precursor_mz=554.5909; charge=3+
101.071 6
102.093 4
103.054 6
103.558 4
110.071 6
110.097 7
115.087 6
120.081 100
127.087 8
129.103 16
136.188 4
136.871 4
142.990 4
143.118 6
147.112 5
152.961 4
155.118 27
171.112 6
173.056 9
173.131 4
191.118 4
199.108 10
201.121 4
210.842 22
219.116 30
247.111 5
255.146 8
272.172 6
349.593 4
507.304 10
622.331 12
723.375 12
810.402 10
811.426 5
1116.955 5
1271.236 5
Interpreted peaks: F immonium at 120.08; y1-H2O+ at 129.10; y1+ at 147.11; int DG at 173.06; a2+ at 219.12; b2+ at 247.11; y4+ at 507.30; y5+ at 622.33; y6+ at 723.38; y7+ at 810.40
Leading candidate: M(ox)VDGAGSAFSTDGFRK - 0.90
PTMs: oxidation on M1; Theoretical neutral mass: 1660.7515 Da; Precursor error: -0.4 ppm; Share of listed intensity explained: 54%; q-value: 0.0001; Protein match: DUF2059 domain-containing protein (H16_A0790, Q0KDI4); Taxon: Cupriavidus necator; Observed mass: 1660.751 Da

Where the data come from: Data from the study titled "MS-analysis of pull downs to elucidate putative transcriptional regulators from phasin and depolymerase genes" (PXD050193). Organism: Cupriavidus necator H16. The sample: strain: Re2058/pCB113 (derived from H16); material: promoter pull-down eluate from crude protein extract; medium: mineral salts medium with canola oil and urea; treatment: promoter DNA pull-down. Protease for the digest: trypsin. Measurements were performed with Q Exactive HF as the instrument. Peaks come from MaxQuant's processed lists, in which most multiply charged fragments are given as 1+.